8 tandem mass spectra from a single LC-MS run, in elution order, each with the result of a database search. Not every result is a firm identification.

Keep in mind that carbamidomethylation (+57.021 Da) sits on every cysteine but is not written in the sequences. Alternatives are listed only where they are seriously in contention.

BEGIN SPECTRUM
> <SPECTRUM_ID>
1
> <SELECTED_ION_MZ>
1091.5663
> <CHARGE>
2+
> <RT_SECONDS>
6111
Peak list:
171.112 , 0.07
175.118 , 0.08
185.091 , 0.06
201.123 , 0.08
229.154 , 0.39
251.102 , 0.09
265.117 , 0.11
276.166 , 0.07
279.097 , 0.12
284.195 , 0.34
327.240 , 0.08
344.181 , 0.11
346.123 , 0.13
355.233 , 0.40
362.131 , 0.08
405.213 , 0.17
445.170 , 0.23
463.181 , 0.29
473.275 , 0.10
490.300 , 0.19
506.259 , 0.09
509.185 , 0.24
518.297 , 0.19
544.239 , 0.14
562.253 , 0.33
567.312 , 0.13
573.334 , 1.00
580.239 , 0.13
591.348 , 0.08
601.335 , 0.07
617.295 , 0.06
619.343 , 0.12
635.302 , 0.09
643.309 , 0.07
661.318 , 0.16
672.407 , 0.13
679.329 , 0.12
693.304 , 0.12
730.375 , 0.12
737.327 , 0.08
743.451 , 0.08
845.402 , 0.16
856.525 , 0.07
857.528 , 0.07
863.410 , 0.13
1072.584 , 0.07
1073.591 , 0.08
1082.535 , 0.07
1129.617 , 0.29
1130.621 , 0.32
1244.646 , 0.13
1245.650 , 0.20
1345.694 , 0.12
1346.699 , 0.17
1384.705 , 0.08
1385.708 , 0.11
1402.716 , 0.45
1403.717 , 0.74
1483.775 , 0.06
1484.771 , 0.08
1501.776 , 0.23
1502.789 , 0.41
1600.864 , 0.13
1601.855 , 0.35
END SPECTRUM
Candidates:
- DYTTVVVGTDGSELAVPTVTR as its M+2 isotope (99%)
Theoretical neutral mass: 2179.1008 Da; Cleavages seen: 12 of 20; Order not shown by the fragments: D1-Y2, T3-V5, G11-E13, L14-A15, P17-V19
Identified fragments:
* 573.334 = y5
* 1403.717 = y14 iso1
* 1402.716 = y14
* 1502.789 = y15 iso1
* 355.233 = int VVVG
* 1601.855 = y16 iso1
* 284.195 = int LAV
* 562.253 = b5-H2O
* 1130.621 = y11 iso1
* 463.181 = b4-H2O
* 1129.617 = y11
* 1501.776 = y15
* 1245.650 = y12 iso1
* 1346.699 = y13 iso1
* 661.318 = b6-H2O
* 672.407 = y6
* 1600.864 = y16
* 1244.646 = y12
* 279.097 = b2
* 1345.694 = y13
* 679.329 = b6
* 1385.708 = y14-H2O iso1
* 251.102 = a2
* 1484.771 = y15-H2O iso1
* 175.118 = y1
* 362.131 = b3-H2O
* 1384.705 = y14-H2O
* 276.166 = y2
* 857.528 = y8 iso1
* 856.525 = y8
* 1483.775 = y15-H2O

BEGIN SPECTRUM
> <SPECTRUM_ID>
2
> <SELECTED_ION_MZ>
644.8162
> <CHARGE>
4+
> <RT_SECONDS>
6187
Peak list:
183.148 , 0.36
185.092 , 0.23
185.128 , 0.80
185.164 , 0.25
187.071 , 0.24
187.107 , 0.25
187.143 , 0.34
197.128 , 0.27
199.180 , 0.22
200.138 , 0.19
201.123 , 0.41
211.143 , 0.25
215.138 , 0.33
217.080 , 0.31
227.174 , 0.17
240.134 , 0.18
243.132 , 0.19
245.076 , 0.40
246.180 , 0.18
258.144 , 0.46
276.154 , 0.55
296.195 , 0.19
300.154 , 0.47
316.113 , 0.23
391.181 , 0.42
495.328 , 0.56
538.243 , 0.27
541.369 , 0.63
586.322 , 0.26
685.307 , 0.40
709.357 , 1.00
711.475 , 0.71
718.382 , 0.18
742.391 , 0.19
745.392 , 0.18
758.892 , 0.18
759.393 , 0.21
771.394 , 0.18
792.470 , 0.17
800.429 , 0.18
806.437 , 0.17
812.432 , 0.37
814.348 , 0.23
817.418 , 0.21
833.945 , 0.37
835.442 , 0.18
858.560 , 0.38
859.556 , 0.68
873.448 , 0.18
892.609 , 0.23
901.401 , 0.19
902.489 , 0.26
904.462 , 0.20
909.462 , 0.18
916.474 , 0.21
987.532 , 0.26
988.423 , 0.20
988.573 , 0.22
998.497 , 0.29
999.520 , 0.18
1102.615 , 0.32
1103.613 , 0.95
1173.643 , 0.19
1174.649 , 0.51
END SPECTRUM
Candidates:
- AGYKPGKDVALAMDVASSEFFDEK as its M+1 isotope (99%)
Theoretical neutral mass: 2574.2312 Da; Cleavages seen: 13 of 23; Order not shown by the fragments: A1-D8, L11-A12, M13-D14, E23-K24
Identified fragments:
* 709.357 = b14++
* 276.154 = y2
* 258.144 = y2-H2O
* 391.181 = y3
* 685.307 = y5
* 538.243 = y4
* 987.532 = b10
* 586.322 = b12++
* 814.348 = y6
* 759.393 = b15++ iso1
* 817.418 = b8
* 916.474 = b9
* 988.423 = y8
* 901.401 = y7
* 758.892 = b15++

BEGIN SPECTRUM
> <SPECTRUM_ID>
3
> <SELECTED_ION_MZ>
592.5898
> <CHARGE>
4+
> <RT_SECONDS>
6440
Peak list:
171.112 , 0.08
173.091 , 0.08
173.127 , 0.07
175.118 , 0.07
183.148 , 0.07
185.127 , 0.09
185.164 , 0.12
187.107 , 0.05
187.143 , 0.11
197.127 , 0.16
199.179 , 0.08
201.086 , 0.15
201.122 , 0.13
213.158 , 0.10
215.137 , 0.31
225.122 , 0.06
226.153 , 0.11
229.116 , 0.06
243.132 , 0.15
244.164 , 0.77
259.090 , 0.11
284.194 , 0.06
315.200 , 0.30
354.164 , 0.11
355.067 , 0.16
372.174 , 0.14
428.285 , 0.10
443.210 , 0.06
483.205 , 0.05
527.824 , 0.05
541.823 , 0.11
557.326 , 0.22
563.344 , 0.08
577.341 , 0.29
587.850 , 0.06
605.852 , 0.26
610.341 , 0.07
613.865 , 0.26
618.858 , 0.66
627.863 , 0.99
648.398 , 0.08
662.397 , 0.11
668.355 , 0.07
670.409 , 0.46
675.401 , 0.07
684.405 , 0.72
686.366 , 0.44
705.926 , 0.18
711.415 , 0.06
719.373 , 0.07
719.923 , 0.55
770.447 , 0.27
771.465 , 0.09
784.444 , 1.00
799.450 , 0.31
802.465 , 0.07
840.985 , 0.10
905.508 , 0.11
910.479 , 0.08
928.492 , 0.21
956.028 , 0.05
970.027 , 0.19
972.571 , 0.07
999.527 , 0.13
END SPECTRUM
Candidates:
- LGRAAISRGSLATLAQ(deam)LEELAPK as its M+1 isotope (90%)
Theoretical neutral mass: 2365.3329 Da; Cleavages seen: 12 of 22; Order not shown by the fragments: L1-G2, R3-L11, P22-K23
Identified fragments:
* 784.444 = b16++
* 627.863 = b13++
* 244.164 = y2
* 684.405 = b14++
* 618.858 = b13-H2O++
* 719.923 = b15++
* 686.366 = y6
* 215.137 = int TL
* 799.450 = y7
* 315.200 = y3
* 577.341 = b12++
* 557.326 = y5
* 928.492 = y8
* 970.027 = b19++
* 197.127 = int TL-H2O
* 201.086 = int AQ(deam)
* 243.132 = int Q(deam)L
* 372.174 = int Q(deam)LE
* 201.122 = int IS
* 999.527 = y9
* 905.508 = b18++
* 541.823 = b11++
* 354.164 = int Q(deam)LE-H2O
* 259.090 = int EE
* 187.143 = int TL-CO
* 226.153 = y2-H2O
* 428.285 = y4
* 840.985 = b17++
* 185.127 = int AI
* 173.091 = int AT
* 171.112 = b2
* 910.479 = y8-H2O
* 173.127 = int IS-CO
* 675.401 = b14-H2O++
* 668.355 = y6-H2O
* 443.210 = int AQ(deam)LE
* 711.415 = b15-NH3++

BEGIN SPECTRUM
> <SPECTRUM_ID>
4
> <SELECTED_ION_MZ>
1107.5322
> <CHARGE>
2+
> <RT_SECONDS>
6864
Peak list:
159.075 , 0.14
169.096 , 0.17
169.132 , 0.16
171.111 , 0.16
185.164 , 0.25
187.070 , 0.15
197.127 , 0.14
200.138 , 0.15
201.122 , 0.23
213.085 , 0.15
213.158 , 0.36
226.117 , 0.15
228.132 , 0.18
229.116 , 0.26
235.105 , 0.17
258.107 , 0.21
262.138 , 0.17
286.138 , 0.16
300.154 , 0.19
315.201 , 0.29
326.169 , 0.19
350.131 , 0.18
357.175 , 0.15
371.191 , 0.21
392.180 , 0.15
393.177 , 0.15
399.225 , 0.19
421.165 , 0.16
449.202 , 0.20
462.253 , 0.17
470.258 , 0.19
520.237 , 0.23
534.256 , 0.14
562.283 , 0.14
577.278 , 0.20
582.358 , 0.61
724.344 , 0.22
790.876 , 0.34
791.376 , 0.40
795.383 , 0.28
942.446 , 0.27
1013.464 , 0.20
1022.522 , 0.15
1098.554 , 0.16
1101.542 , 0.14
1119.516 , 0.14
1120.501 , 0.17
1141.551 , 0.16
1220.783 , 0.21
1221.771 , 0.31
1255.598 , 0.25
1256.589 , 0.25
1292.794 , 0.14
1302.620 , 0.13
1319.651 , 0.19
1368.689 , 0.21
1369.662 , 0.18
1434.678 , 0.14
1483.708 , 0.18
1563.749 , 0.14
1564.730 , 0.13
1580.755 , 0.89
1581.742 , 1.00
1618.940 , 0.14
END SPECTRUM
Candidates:
- VLADAYPDLN(deam)QAFAFDSIDK (85%)
- none of these (15%)
Theoretical neutral mass: 2213.0528 Da; Precursor mass error: -1.3 ppm; Cleavages seen: 13 of 19; Order not shown by the fragments: V1-L2, A3-D4, P7-D8, Q11-A12, S17-I18, D19-K20
Identified fragments:
* 1581.742 = y14
* 791.376 = y14++
* 213.158 = b2
* 795.383 = y7
* 942.446 = y8
* 185.164 = a2
* 1256.589 = y11
* 1255.598 = b12-NH3
* 724.344 = y6
* 371.191 = int LADA
* 258.107 = int ADA
* 577.278 = y5
* 470.258 = b5
* 399.225 = b4
* 326.169 = int PDL
* 300.154 = int LAD
* 1369.662 = y12
* 350.131 = int DAY
* 262.138 = y2
* 462.253 = y4
* 1141.551 = y10
* 357.175 = int LN(deam)Q
* 1563.749 = y14-H2O
* 562.283 = y10-H2O++
* 1564.730 = y14-NH3

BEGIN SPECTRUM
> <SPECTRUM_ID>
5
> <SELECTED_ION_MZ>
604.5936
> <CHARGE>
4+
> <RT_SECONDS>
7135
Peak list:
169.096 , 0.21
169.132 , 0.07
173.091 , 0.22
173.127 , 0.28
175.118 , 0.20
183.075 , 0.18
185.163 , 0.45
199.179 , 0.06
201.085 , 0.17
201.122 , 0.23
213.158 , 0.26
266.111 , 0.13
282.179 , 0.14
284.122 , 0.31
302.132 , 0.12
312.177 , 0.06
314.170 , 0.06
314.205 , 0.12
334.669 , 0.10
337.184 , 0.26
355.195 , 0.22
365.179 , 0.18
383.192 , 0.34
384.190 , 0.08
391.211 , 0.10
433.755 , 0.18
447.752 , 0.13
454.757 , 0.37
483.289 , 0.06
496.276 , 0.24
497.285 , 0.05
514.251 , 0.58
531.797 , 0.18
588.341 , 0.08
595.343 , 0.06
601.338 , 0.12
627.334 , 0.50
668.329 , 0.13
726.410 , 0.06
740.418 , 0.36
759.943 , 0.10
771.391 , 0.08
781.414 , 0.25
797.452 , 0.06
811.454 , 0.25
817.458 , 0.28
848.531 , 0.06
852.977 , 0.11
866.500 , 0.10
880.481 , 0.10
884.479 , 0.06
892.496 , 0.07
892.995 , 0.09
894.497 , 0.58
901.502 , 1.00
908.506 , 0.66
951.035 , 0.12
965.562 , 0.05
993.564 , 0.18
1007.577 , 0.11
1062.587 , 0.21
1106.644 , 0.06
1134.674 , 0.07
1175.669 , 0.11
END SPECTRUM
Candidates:
- EATVIVPADRLDLLPALIMAHR as its M+1 isotope (99%)
Theoretical neutral mass: 2413.3515 Da; Cleavages seen: 16 of 21; Order not shown by the fragments: E1-A2, R10-D12, M19-A20
Identified fragments:
* 901.502 = y16++
* 908.506 = y8
* 514.251 = y4
* 627.334 = y5
* 185.163 = int VI-CO
* 454.757 = y8++
* 740.418 = y6
* 383.192 = b4-H2O
* 284.122 = b3-H2O
* 817.458 = y14++
* 173.127 = int TV-CO
* 213.158 = int VI
* 811.454 = y7
* 496.276 = b5-H2O
* 201.122 = int TV
* 173.091 = a2
* 169.096 = int PA
* 175.118 = y1
* 183.075 = b2-H2O
* 201.085 = b2
* 282.179 = int LPA
* 668.329 = int PADRLD
* 601.338 = y16+++
* 314.205 = int TVI
* 302.132 = b3
* 951.035 = y17++
* 852.977 = y15++
* 1007.577 = y18++
* 759.943 = y13++
* 892.995 = y16-NH3++
* 1134.674 = y10
* 892.496 = y16-H2O++
* 314.170 = y5++
* 312.177 = y2
* 595.343 = b6-H2O

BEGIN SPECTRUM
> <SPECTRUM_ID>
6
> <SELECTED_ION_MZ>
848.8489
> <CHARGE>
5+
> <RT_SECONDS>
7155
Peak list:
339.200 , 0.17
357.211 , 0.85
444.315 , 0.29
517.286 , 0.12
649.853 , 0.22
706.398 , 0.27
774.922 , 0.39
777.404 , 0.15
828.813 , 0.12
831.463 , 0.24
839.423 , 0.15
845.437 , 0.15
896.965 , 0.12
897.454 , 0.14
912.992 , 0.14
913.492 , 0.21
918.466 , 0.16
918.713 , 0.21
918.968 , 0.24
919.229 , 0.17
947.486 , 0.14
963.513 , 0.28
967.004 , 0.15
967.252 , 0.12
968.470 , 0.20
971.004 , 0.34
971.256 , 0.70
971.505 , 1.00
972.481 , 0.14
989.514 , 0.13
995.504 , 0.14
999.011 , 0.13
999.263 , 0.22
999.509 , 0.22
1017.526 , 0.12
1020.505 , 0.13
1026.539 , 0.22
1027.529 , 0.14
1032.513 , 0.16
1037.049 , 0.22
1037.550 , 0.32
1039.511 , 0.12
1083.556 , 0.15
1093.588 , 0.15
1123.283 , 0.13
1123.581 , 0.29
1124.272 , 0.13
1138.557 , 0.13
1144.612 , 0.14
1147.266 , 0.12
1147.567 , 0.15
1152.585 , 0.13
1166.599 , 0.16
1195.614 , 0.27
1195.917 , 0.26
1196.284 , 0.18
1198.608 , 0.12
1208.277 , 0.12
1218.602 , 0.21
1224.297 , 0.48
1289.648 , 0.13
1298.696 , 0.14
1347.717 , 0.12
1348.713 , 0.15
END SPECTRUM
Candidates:
- VKEPISSEYQYLREDLTLFTYLHLAADRPQTDALLK as its M+3 isotope (70%)
- VKEPISSEYQ(deam)YLREDLTLFTYLHLAADRPQTDALLK as its M+2 isotope (20%)
Identified fragments (first sequence):
* 357.211 = b3
* 1224.297 = y31+++
* 774.922 = y14++
* 1037.550 = y18++ iso1
* 444.315 = y4
* 963.513 = y17++
* 706.398 = y13++
* 831.463 = y15++
* 1037.049 = y18++
* 649.853 = y12++
* 913.492 = y16++ iso1
* 339.200 = b3-H2O
* 1147.567 = b19-H2O++
* 1093.588 = y19++
* 1298.696 = y12
* 912.992 = y16++
* 1198.608 = b20-NH3++

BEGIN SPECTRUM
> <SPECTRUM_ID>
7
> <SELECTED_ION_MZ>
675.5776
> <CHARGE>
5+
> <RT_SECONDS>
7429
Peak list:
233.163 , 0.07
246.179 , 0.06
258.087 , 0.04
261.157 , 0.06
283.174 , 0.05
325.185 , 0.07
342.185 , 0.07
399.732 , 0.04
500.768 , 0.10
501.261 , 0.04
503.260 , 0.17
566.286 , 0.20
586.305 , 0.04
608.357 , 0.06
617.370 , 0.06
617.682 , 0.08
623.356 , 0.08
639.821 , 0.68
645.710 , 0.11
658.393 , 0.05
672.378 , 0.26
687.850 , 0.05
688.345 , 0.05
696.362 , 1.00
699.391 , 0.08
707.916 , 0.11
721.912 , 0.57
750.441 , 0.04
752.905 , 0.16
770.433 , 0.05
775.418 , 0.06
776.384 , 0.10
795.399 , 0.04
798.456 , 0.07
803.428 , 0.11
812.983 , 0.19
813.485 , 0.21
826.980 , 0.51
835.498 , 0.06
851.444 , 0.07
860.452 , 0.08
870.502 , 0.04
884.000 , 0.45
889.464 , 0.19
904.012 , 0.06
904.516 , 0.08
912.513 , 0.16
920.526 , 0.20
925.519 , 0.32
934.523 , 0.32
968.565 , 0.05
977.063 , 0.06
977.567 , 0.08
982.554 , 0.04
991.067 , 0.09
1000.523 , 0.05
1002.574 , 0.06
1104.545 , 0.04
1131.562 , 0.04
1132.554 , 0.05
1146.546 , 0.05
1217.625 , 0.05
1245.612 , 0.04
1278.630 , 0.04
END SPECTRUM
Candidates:
- ANRPFLVFIREVPLNTIIFMGRVANPCVK as its M+2 isotope (99%)
Theoretical neutral mass: 3370.8522 Da; Cleavages seen: 17 of 28; Order not shown by the fragments: A1-R3, P4-F5, F8-E11, G21-V23, A24-N25, P26-C27, V28-K29
Identified fragments:
* 696.362 = y12++
* 639.821 = y11++
* 721.912 = b12++
* 826.980 = b14++
* 884.000 = b15++
* 925.519 = b16-H2O++
* 934.523 = b16++
* 672.378 = b11++
* 566.286 = y10++
* 503.260 = y4
* 752.905 = y13++
* 803.428 = y14++
* 500.768 = y9++
* 991.067 = b17++
* 699.391 = b6
* 623.356 = b16+++
* 860.452 = y15++
* 233.163 = int FL-CO
* 325.185 = int PLN
* 798.456 = b7
* 851.444 = y15-H2O++
* 342.185 = b3
* 246.179 = y2
* 261.157 = int FL
* 688.345 = y6
* 1000.523 = y9
* 770.433 = b13++
* 687.850 = y12-NH3++
* 1131.562 = y10
* 982.554 = b17-NH3++
* 399.732 = b7++
* 258.087 = int PC
* 586.305 = b5
* 1278.630 = y11

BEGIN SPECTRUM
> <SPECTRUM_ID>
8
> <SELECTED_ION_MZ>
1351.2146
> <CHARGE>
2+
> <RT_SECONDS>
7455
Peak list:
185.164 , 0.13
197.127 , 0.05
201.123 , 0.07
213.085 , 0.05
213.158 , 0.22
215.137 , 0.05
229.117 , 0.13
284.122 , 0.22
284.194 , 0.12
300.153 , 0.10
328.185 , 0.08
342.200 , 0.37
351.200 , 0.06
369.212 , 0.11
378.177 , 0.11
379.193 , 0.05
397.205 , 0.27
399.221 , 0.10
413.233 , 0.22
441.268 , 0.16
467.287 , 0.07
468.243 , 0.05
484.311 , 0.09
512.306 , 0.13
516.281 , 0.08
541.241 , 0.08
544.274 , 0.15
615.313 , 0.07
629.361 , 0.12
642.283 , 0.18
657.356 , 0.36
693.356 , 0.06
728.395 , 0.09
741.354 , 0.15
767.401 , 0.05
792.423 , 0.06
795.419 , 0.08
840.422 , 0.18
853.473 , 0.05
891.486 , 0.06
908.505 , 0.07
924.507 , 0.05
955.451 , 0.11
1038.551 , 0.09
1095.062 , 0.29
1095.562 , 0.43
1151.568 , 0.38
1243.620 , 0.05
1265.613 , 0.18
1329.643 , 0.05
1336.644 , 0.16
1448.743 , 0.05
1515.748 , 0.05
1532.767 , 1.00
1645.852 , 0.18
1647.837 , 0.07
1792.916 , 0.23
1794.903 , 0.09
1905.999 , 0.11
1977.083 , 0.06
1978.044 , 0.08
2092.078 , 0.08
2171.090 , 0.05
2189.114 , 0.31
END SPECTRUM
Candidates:
- LVEVAPN(deam)AIFLPVANPVDVVTYCAK as its M+1 isotope (90%)
Theoretical neutral mass: 2699.4244 Da; Cleavages seen: 18 of 24; Order not shown by the fragments: L1-V2, N7-A8, P12-V13, P16-V17, C23-K25
Identified fragments:
* 1532.767 = y14
* 1095.562 = y20++ iso1
* 1151.568 = y10
* 342.200 = b3
* 657.356 = int PN(deam)AIFL
* 2189.114 = y20
* 1095.062 = y20++
* 397.205 = int EVAP
* 1792.916 = y16
* 213.158 = b2
* 284.122 = int APN(deam)
* 413.233 = int VDVV
* 1645.852 = y15
* 840.422 = y7
* 1265.613 = y11
* 642.283 = y5
* 1336.644 = y12
* 441.268 = b4
* 544.274 = int PN(deam)AIF
* 741.354 = y6
* 229.117 = int VE
* 185.164 = a2
* 512.306 = b5
* 378.177 = y3
* 1905.999 = y17
* 955.451 = y8
* 300.153 = int EVA
* 399.221 = int VEVA
* 1038.551 = b10-NH3
* 484.311 = a5
* 328.185 = int VEV
* 795.419 = b8
* 2092.078 = y19
* 541.241 = y4
* 201.123 = y2-NH3
* 908.505 = b9
* 213.085 = int PN(deam)
* 1515.748 = y14-NH3
* 197.127 = int PV
* 2171.090 = y20-H2O

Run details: Conditions of this sample: organism: Homo sapiens; material: dental calculus (archaeological). Enzymatic digestion was performed using trypsin. The spectra come from Q Exactive Plus, and fragmentation was by HCD.